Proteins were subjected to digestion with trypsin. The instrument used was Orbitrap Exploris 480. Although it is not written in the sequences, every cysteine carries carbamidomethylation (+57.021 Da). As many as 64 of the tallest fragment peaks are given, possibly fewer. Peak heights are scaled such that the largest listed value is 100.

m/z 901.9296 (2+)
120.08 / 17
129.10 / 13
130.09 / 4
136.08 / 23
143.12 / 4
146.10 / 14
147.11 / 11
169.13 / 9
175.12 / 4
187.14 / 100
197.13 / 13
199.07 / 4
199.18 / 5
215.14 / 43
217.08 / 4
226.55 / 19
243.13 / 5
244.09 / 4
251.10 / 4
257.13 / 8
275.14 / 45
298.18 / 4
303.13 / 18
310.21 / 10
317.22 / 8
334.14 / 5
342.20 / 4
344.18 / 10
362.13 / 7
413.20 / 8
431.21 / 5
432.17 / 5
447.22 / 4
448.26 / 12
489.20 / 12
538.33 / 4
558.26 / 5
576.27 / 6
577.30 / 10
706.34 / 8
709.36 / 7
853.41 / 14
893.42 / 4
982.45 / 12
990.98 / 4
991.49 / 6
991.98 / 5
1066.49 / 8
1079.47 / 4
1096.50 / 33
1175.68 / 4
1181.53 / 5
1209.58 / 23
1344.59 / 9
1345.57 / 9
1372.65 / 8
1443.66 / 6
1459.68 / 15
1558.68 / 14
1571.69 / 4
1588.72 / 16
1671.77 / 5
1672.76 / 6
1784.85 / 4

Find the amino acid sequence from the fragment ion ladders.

The neutral mass of the precursor (m/z 901.9296, 2+) is 1801.845 Da.

y ions, from the C-terminus, starting at water plus a proton (19.018):
y1 147.11: +128.09 = K
y3 317.22: +170.11 = a gap, perhaps A + V, or G + L/I
y4 448.26: +131.04 = M
y5 577.30: +129.04 = E
y6 706.34: +129.04 = E
y7 853.41: +147.07 = F
y8 982.45: +129.04 = E
y9 1096.50: +114.05 = N
y10 1209.58: +113.08 = L/I
y11 1372.65: +163.07 = Y
y12 1459.68: +87.03 = S
y13 1588.72: +129.04 = E
Step from the last y ion to MH+: 214.13 = a gap, perhaps L/I + T

The b ions, taken from the N-terminus, build up from a proton (1.007):
b2 215.14: +214.13 = a gap, perhaps L/I + T
b3 344.18: +129.04 = E
b4 431.21: +87.03 = S

Sequence with mass gaps: <214.13>ESYLNEFEEM<170.11>K. Read L as L or I.

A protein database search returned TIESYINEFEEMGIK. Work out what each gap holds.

214.13 = TI (calculated 214.132)
170.11 = GI (calculated 170.106)
Total: 1801.844 Da calculated, 1801.845 Da from the precursor.

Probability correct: 99%
Marked peaks: {"imm(F)": 120.08, "y1-H2O+": 129.10, "y1-NH3+": 130.09, "imm(Y)": 136.08, "y1+": 147.11, "a2+": 187.14, "b2-H2O+": 197.13, "int ES-H2O": 199.07, "b2+": 215.14, "int ES": 217.08, "int IE": 243.13, "int NE": 244.09, "int SY": 251.10, "y3+": 317.22, "b3+": 344.18, "b4-H2O+": 413.20, "b4+": 431.21, "y4+": 448.26, "b5-H2O+": 576.27, "y5+": 577.30, "y6+": 706.34, "y7+": 853.41, "y8+": 982.45, "y9-NH3+": 1079.47, "y9+": 1096.50, "y10+": 1209.58, "y11+": 1372.65, "y12+": 1459.68, "y13-NH3+": 1571.69, "y13+": 1588.72}